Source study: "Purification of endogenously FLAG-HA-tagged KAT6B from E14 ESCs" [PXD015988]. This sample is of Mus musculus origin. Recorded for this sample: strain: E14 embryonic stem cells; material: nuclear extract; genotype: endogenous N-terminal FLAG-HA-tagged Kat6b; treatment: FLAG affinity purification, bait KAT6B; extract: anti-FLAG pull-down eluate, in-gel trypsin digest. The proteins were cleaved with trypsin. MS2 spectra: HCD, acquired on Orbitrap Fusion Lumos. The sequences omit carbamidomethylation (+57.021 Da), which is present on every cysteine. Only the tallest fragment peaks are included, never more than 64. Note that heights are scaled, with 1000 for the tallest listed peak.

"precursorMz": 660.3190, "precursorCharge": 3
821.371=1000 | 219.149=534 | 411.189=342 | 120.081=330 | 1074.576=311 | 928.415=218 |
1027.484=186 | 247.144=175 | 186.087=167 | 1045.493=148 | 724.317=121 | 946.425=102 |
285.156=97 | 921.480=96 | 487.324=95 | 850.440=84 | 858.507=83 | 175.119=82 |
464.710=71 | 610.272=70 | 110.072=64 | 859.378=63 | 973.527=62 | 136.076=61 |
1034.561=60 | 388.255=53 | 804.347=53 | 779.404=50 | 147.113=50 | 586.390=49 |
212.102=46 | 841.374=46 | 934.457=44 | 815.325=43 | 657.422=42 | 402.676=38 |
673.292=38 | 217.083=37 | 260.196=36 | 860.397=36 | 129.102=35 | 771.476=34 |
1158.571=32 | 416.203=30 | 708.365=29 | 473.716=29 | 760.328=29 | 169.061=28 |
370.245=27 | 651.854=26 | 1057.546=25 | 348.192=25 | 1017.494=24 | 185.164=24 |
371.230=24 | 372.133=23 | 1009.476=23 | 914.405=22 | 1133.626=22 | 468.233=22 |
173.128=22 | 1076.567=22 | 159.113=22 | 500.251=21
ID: IGYSHDSVSVIPNCQFR
Est. probability: 99%
Other possibilities: none close
Modifications: only the fixed ones | Precursor mass error: -0.8 ppm | Matched intensity: 54% | Organism: Mus musculus | Residues the ladder does not order: I1-D6, V8-S9, C14-F16
Peak labels:
- 821.371: y6
- 411.189: y6^2+
- 120.081: imm(F)
- 928.415: b9-H2O
- 1027.484: b10-H2O
- 1045.493: b10
- 724.317: y5
- 946.425: b9
- 175.119: y1
- 464.710: b9-H2O^2+
- 610.272: y4
- 110.072: imm(H)
- 136.076: imm(Y)
- 804.347: y6-NH3
- 212.102: int. PN
- 841.374: b8-H2O
- 934.457: y7
- 402.676: y6-NH3^2+
- 673.292: b6
- 1158.571: b11
- 473.716: b9^2+
- 760.328: b7
- 1017.494: a10
- 372.133: int. PNC
Likely co-fragmented peptide: FVTDSNAVVQLK [z=2] - y1 147.113, b2 247.144, y2 260.196, b3 348.192, y3 388.255, y4 487.324, y5 586.390, y7 771.476, y8 858.507, y9 973.527, y10 1074.576